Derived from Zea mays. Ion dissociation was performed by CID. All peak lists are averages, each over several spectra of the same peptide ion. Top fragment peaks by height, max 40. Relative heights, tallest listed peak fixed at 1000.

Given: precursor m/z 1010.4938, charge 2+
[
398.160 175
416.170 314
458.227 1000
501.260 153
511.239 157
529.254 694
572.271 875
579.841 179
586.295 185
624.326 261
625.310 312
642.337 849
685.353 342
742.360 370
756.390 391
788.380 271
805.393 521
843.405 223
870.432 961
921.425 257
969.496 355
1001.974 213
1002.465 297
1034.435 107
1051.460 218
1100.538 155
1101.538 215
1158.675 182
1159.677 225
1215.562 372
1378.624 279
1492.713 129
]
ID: NATELLYDMVNALNPADR - 99%
Modifications: none
Theoretical neutral mass: 2018.9731 Da
Bond coverage: 11 of 17
Order not shown by the fragments: N1-E4, P15-R18
Matched peaks: y4 458.227, y5 572.271, y6 685.353, y7 756.390, y8 870.432, y9 969.496, y10 1100.538, y11 1215.562, y12 1378.624, b4 416.170, b5 529.254, b6 642.337, b7 805.393, b9 1051.460, b4-H2O 398.160, b5-H2O 511.239, b6-H2O 624.326, b6-NH3 625.310, b9-NH3 1034.435, a5 501.260, precursor-NH3(2+) 1001.974, precursor-NH3(2+) iso1 1002.465